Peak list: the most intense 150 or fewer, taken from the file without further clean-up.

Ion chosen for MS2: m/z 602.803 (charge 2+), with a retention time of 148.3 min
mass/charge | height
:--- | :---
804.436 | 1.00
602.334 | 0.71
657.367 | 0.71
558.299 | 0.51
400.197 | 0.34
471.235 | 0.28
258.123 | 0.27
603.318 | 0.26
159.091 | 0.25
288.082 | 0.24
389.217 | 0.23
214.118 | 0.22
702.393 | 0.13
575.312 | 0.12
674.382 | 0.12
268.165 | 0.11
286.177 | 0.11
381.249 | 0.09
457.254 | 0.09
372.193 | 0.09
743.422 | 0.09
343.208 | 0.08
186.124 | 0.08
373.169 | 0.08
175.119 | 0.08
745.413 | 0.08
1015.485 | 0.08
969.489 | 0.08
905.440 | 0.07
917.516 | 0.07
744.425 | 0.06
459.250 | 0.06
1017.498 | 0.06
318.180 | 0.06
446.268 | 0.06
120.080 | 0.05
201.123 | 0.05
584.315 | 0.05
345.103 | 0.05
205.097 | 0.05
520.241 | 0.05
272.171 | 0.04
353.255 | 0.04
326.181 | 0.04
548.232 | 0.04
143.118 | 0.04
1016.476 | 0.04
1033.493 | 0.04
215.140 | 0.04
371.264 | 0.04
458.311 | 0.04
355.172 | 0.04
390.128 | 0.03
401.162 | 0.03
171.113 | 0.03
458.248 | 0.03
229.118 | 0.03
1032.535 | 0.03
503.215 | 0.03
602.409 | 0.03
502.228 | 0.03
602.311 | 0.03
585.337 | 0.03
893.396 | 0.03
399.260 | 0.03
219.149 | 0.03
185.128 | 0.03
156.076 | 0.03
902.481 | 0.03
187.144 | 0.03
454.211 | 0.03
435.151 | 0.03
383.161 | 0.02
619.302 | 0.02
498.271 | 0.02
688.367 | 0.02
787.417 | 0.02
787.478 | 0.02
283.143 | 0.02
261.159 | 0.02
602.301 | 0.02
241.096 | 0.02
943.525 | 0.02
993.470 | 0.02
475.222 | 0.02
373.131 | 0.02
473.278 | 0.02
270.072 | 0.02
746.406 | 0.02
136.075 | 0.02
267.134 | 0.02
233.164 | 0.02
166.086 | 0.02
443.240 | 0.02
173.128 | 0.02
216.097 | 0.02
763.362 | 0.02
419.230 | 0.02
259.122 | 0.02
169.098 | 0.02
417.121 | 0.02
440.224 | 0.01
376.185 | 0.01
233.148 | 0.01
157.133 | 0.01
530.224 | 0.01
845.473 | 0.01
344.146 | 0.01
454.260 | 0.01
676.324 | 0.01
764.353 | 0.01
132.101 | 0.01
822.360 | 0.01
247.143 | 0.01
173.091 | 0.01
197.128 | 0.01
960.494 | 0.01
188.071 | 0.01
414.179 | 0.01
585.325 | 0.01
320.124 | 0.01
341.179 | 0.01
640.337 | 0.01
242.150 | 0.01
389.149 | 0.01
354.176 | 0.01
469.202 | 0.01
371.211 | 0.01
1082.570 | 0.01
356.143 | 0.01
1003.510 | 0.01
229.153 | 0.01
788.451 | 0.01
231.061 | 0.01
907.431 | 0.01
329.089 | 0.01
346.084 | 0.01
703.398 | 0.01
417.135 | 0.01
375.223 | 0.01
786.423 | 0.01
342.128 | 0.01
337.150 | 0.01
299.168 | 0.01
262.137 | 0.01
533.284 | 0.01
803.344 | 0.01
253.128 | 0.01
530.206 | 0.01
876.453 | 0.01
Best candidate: GDDLFVTNPAR (99%)
Modifications: none
Monoisotopic mass: 1203.5884 Da
Explained intensity: 35%
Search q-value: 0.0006
From protein: Enolase (eno, A0A2X0U5Q7)
Precursor neutral mass: 1203.591 Da
What each peak is: 804.436 [y(7)], 657.367 [y(6)], 558.299 [y(5)], 288.082 [b(3)], 457.254 [y(4)], 343.208 [y(3)], 373.169 [a(4)], 175.119 [y(1)], 917.516 [y(8)], 120.080 [immonium F], 520.241 [a(5)], 326.181 [y(3)-NH3], 548.232 [b(5)], 401.162 [b(4)], 1032.535 [y(9)], 383.161 [b(4)-H2O], 787.417 [y(7)-NH3], 270.072 [b(3)-H2O], 440.224 [y(4)-NH3], 376.185 [internal DLF], 530.224 [b(5)-H2O], 344.146 [internal DDL], 640.337 [y(6)-NH3], 786.423 [y(7)-H2O]

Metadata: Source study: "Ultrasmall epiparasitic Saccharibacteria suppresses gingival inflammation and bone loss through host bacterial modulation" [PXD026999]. This sample is of Schaalia odontolytica origin. Enzyme used for proteolysis: trypsin. The peptides were measured on Orbitrap Fusion.